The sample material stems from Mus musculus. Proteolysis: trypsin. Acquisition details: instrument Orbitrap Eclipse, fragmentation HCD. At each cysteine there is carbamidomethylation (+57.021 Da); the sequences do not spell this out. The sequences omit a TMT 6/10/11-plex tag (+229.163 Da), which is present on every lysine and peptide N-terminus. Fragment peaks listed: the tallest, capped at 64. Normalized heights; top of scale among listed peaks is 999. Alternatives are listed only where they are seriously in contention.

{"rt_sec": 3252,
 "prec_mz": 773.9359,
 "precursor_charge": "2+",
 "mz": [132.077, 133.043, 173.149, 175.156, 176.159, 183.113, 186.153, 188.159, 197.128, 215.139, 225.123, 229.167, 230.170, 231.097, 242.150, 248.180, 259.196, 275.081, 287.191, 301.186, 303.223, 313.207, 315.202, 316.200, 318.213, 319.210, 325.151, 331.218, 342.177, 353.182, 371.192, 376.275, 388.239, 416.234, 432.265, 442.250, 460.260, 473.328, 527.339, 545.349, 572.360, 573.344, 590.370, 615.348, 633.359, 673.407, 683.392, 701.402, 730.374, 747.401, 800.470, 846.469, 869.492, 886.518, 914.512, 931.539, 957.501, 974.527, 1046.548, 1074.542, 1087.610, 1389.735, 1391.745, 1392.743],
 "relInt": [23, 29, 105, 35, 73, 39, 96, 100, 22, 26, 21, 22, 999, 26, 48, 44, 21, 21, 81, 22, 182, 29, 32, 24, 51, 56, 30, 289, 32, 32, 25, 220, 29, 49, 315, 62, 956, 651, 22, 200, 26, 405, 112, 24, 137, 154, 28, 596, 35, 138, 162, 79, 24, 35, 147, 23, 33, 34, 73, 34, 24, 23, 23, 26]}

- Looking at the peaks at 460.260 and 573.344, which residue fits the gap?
  Spacing 113.084 -> leucine or isoleucine (L/I), residue mass 113.084.

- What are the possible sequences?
  TEIQVNCPK, 99%

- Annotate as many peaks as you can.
  m/z 133.043: imm(C(cam))
m/z 230.170: intact tag
m/z 242.150: internal-IQ
m/z 275.081: internal-NC
m/z 303.223: a1+
m/z 331.218: b1+
m/z 342.177: internal-QVN
m/z 353.182: internal-EIQ-H2O
m/z 371.192: internal-EIQ
m/z 376.275: y1+
m/z 432.265: a2+
m/z 442.250: b2-H2O+
m/z 460.260: b2+
m/z 473.328: y2+
m/z 545.349: a3+
m/z 573.344: b3+
m/z 615.348: y3-H2O+
m/z 633.359: y3+
m/z 673.407: a4+
m/z 683.392: b4-H2O+
m/z 701.402: b4+
m/z 730.374: y4-NH3+
m/z 747.401: y4+
m/z 800.470: b5+
m/z 846.469: y5+
m/z 886.518: a6+
m/z 914.512: b6+
m/z 957.501: y6-NH3+
m/z 974.527: y6+
m/z 1046.548: a7+
m/z 1074.542: b7+
m/z 1087.610: y7+